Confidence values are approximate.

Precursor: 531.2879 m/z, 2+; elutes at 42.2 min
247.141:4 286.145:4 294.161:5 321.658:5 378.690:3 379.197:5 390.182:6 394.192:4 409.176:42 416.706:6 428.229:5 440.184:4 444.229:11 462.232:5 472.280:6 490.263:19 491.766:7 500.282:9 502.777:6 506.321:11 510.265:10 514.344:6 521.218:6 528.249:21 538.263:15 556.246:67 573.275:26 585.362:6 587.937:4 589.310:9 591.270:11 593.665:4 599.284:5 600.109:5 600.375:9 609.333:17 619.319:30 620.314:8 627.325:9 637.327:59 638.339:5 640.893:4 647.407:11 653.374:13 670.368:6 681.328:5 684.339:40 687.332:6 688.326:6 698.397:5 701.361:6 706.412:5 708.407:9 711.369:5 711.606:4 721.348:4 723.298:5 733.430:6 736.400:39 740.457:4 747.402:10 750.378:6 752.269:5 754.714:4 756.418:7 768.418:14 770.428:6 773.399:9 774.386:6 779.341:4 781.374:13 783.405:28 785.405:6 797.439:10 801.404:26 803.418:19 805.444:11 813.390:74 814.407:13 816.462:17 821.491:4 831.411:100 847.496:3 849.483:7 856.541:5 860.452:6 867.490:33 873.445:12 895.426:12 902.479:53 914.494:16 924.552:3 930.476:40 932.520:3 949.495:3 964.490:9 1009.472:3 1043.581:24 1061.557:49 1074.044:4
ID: GHVDFKFVL - 99%
Mods: none; Formula: C52H76N12O12; Calculated monoisotopic mass: 1060.5706 Da; Error: -8.8 ppm
Matched peaks: b7 831.411, b7-H2O 813.390, b5 556.246, a8 902.479, prec 1061.557, b4 409.176, b6 684.339, b8 930.476, y7 867.490, a5 528.249, int. VDFK 490.263, a7 803.418, int. DFKF 538.263, y6 768.418, b7-H2O+i 814.407, y4 506.321, y7-H2O 849.483, y8²⁺ 502.777
Likely also present: MRMATPLLM [z=2] - b5 591.270, b6 688.326, b7 801.404, b8 914.494

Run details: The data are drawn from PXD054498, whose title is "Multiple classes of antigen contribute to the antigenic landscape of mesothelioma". The sample comes from Homo sapiens. Sample conditions: material: pleural effusion cells; clinical group: epithelioid malignant pleural mesothelioma; extract: HLA class I peptides (W6/32 immunoprecipitation). Prep note: protease digestion skipped. Mass spectrometer: Bruker Daltonics timsTOF series.